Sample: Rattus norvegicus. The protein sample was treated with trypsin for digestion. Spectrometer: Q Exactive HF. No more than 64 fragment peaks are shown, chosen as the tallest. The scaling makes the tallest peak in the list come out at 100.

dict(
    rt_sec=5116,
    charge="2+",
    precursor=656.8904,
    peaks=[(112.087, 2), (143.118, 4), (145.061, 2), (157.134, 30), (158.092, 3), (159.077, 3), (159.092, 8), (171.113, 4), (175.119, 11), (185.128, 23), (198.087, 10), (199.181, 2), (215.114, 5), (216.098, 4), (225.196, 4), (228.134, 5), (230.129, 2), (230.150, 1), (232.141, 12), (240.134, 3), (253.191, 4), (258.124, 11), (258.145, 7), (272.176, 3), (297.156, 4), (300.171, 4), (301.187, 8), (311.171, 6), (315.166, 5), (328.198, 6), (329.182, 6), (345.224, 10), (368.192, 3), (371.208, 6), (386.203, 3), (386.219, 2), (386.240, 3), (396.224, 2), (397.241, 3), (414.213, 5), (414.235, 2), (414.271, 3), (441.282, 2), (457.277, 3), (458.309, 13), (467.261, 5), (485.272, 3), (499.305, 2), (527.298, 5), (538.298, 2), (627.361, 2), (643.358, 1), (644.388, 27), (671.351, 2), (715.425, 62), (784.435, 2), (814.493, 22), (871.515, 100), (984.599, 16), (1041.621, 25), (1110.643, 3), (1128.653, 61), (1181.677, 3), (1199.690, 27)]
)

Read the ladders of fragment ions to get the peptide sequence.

In neutral form, the 2+ precursor at m/z 656.8904 has a mass of 1311.766 Da.

Series: y; read from: C-terminus; start: water plus a proton (19.018):
y1 175.119: +156.101 = R
y2 232.141: +57.022 = G
y3 345.224: +113.083 = L/I
y4 458.309: +113.085 = L/I
y5 644.388: +186.079 = W
y6 715.425: +71.037 = A
y7 814.493: +99.068 = V
y8 871.515: +57.022 = G
y9 984.599: +113.084 = L/I
y10 1041.621: +57.022 = G
y11 1128.653: +87.032 = S
y12 1199.690: +71.037 = A
From the last y ion up to MH+: 113.08 = L/I

b series, read from the N-terminus, starting from a proton (1.007):
b2 185.128: +184.121 = a gap, perhaps A + L/I
b4 329.182: +144.054 = a gap, perhaps G + S

The match is IASGLGVAWIIGR (calculated mass 1311.766 Da). Note that the steps do not separate L from I.

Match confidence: 99%
Fragment assignments:
y8: 871.515
y6: 715.425
y11: 1128.653
a2: 157.134
y12: 1199.690
y5: 644.388
y10: 1041.621
b2: 185.128
y7: 814.493
y9: 984.599
y4: 458.309
y2: 232.141
y1: 175.119
AW internal: 258.124
y3: 345.224
ASG-H2O internal: 198.087
a4: 301.187
immonium W: 159.092
SGL internal: 258.145
b4: 329.182
AWI internal: 371.208
b4-H2O: 311.171
y3-NH3: 328.198
SGLG internal: 315.166
GVAW internal: 414.213
y2-NH3: 215.114
GLG internal: 228.134
ASG internal: 216.098
GL-CO internal: 143.118
WI internal: 300.171
GL internal: 171.113
y1-NH3: 158.092
AS internal: 159.077
WI-CO internal: 272.176
SGL-H2O internal: 240.134
y12-H2O: 1181.677
y11-H2O: 1110.643
SG internal: 145.061
y5-NH3: 627.361
y4-NH3: 441.282
immonium R-NH3: 112.087
AW-CO internal: 230.129